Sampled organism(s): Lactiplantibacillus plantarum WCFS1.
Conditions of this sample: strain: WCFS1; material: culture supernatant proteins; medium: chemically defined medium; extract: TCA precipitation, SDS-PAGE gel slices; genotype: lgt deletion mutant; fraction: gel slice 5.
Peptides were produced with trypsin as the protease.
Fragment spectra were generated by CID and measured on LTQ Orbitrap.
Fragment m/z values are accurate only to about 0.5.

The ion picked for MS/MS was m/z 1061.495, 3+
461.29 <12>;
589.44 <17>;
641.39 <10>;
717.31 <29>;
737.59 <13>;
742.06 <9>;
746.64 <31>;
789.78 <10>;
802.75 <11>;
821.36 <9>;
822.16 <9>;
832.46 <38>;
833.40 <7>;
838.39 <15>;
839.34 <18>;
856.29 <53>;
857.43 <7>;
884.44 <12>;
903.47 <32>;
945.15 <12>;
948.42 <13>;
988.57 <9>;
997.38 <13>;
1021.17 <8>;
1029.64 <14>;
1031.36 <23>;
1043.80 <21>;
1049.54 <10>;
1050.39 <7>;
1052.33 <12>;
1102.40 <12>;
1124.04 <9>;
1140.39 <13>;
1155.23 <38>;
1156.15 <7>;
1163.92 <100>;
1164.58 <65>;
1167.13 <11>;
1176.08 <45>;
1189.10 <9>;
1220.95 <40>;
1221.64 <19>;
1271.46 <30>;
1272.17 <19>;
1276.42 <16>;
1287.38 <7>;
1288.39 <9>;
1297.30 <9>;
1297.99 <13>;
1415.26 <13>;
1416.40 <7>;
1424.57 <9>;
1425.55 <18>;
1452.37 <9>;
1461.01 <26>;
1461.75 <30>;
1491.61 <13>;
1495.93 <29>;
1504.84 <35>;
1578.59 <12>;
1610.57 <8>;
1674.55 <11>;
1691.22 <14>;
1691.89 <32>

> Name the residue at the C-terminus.
Residue: arginine (R).

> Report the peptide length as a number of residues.
A total of 29 residues.

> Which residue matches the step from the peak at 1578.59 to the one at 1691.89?
Gap of 113.30 observed, consistent with residue mass 113.08 for leucine or isoleucine (L/I).

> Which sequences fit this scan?
YYSQVTNPGNYQYISQSSAQADGAQQASR
Certainty: very high
Lower-ranked matches: none

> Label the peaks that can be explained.
461.29 [y4] | 589.44 [y5] | 641.39 [b5] | 717.31 [y7] | 746.64 [y15 2+] | 802.75 [y16 2+] | 832.46 [y8] | 833.40 [y8 iso1] | 838.39 [b7-H2O] | 839.34 [b7-NH3] | 856.29 [b7] | 857.43 [b7 iso1] | 884.44 [y17 2+] | 903.47 [y9] | 945.15 [b16-H2O 2+] | 948.42 [y18 2+] | 988.57 [b17-H2O 2+] | 997.38 [b17 2+] | 1021.17 [y19-H2O 2+] | 1031.36 [y10] | 1102.40 [y11] | 1140.39 [b20 2+] | 1155.23 [y22-H2O 2+] | 1163.92 [y22 2+] | 1167.13 [b21-H2O 2+] | 1176.08 [b21 2+] | 1220.95 [y23 2+] | 1271.46 [y24 2+] | 1276.42 [y13] | 1287.38 [b11] | 1297.99 [b24 2+] | 1425.55 [b26 2+] | 1452.37 [b27-H2O 2+] | 1461.01 [b27 2+] | 1491.61 [y15] | 1495.93 [b28-H2O 2+] | 1504.84 [b28 2+] | 1578.59 [b13] | 1691.89 [b14]

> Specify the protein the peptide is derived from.
Prophage P1 protein 2, mitogenic factor, cell surface lipoprotein (lp_0625, F9UL89), residues 352 to 380.

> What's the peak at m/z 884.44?
m/z 884.44 is assigned as y17 2+, that is, the last 17 residues (YISQSSAQADGAQQASR), charge 2+.